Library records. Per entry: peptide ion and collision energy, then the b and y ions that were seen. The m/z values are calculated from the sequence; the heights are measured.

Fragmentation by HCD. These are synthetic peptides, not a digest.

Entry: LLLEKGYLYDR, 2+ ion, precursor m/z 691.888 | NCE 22
175.119 24 y1
227.175 48 b2
290.146 4 y2
340.259 20 b3
453.209 10 y3
457.740 13 y7++
469.302 32 b4
522.261 12 y8++
566.293 11 y4
578.803 100 y9++
597.397 13 b5
635.346 30 y10++
654.419 8 b6
729.357 15 y5
786.378 94 y6
817.482 9 b7
914.473 44 y7
930.566 5 b8
1043.516 29 y8
1156.600 31 y9
1208.656 19 b10

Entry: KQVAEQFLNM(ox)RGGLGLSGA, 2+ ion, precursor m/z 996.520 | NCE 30
234.108 30 y3
257.161 45 b2
356.229 100 b3
404.214 10 y5
427.266 55 b4
517.298 10 y6
556.309 55 b5
574.320 5 y7
631.341 10 y8
681.353 5 b11++
684.367 30 b6
738.375 10 b13++
787.442 35 y9
794.917 20 b14++
823.428 20 b15++
831.436 35 b7
879.970 40 b16++
923.486 35 b17++
932.473 10 y18++
934.477 20 y10
944.520 30 b8
951.996 15 b18++
1048.520 50 y11
1058.563 10 b9
1161.604 30 y12
1308.673 25 y13
1436.731 15 y14

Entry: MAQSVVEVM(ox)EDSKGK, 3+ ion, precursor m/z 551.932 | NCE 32
147.113 17 y1
203.085 94 b2
204.134 49 y2
331.143 37 b3
332.229 14 y3
405.687 37 y7++
418.175 9 b4
419.261 51 y4
455.221 48 y8++
517.244 15 b5
519.742 39 y9++
534.288 35 y5
569.276 82 y10++
616.312 13 b6
618.811 26 y11++
662.327 100 y12++
663.331 87 y6
726.356 46 y13++
745.355 18 b7
761.875 75 y14++
810.366 94 y7
909.435 68 y8
991.459 5 b9
1038.477 72 y9
1120.501 6 b10
1137.546 59 y10
1236.614 11 y11
1323.646 16 y12

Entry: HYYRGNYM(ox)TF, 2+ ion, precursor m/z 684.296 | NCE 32
166.086 34 y1
267.134 45 y2
301.130 98 b2
396.183 14 b6++
414.169 5 y3
477.714 84 b7++
534.234 3 y8++
551.232 100 b8++
601.756 22 b9++
620.294 14 b4
677.315 3 b5
791.358 33 b6
904.398 7 y7
954.422 43 b7
1067.462 53 y8
1101.457 22 b8
1230.525 48 y9

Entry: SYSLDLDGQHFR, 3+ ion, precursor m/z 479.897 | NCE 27
175.119 11 y1
251.103 37 b2
322.187 11 y2
322.667 14 y5++
338.135 4 b3
380.180 14 y6++
436.722 26 y7++
459.246 14 y3
494.236 62 y8++
550.778 35 y9++
587.305 5 y4
594.294 100 y10++
644.326 32 y5
675.826 5 y11++
759.353 46 y6
872.437 19 y7
987.464 36 y8

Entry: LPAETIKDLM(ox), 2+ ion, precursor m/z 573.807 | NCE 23
166.053 10 y1
211.144 9 b2
279.137 3 y2
282.181 5 b3
394.164 1 y3
411.224 7 b4
468.739 2 y8++
491.284 2 b9++
512.271 4 b5
517.265 100 y9++
522.259 6 y4
625.356 2 b6
635.343 6 y5
736.391 11 y6
865.434 7 y7
868.477 3 b8
936.471 18 y8
981.562 7 b9
1033.523 4 y9

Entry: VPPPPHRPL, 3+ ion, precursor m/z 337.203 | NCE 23
197.128 6 b2
229.155 2 y2
261.661 3 y4++
310.187 13 y5++
358.714 60 y6++
385.256 3 y3
407.240 100 y7++
455.767 50 y8++
522.315 4 y4
619.367 22 y5
716.420 21 y6
813.473 3 y7

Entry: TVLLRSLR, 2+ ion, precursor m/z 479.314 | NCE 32
175.119 100 y1
201.123 98 b2
288.203 7 y2
314.207 29 b3
322.714 9 y5++
375.235 29 y3
379.256 31 y6++
428.790 16 y7++
531.336 7 y4
583.393 18 b5
644.420 13 y5
670.425 18 b6
757.504 27 y6
783.509 49 b7

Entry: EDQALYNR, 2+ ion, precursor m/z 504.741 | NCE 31
175.119 17 y1
245.077 6 b2
289.162 30 y2
373.135 11 b3
444.173 6 b4
452.225 100 y3
565.309 74 y4
636.346 66 y5
764.405 19 y6
879.432 5 y7

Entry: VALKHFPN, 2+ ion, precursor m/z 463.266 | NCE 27
133.061 6 y1
171.113 37 b2
230.114 100 y2
377.182 15 y3
378.214 41 y6++
413.732 60 y7++
514.241 11 y4
549.351 9 b5
642.336 27 y5
696.419 58 b6
755.420 41 y6
826.457 30 y7

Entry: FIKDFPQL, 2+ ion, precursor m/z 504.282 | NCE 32
132.102 100 y1
260.160 14 y2
261.160 25 b2
357.213 51 y3
374.705 9 b6++
504.282 35 y4
651.350 65 b5
747.404 24 y6
748.403 64 b6
860.488 21 y7

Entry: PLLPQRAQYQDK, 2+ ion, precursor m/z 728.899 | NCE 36
147.113 10 y1
211.144 100 b2
262.140 15 y2
324.228 10 b3
390.198 2 y3
553.262 5 y4
567.289 15 y9++
623.831 11 y10++
681.320 1 y5
705.441 3 b6
752.357 3 y6
904.536 8 b8
908.458 4 y7
1036.517 2 y8
1067.600 4 b9
1133.570 75 y9
1195.658 3 b10
1246.654 15 y10
1310.685 6 b11
1359.738 4 y11

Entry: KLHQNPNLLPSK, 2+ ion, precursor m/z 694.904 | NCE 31
147.113 15 y1
234.145 12 y2
331.198 100 y3
379.245 6 b3
416.725 9 b7++
444.282 10 y4
473.267 14 b8++
507.304 5 b4
529.809 7 b9++
574.315 34 y10++
621.347 4 b5
630.857 3 y11++
768.461 11 y7
832.442 3 b7
882.504 7 y8
945.526 12 b8
1010.563 6 y9
1058.611 54 b9
1147.622 4 y10

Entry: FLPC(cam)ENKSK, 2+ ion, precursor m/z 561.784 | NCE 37
147.113 14 y1
234.145 13 y2
261.160 13 b2
362.240 8 y3
383.182 6 y6++
431.708 100 y7++
476.283 17 y4
488.250 3 y8++
605.325 23 y5
765.356 56 y6
862.409 87 y7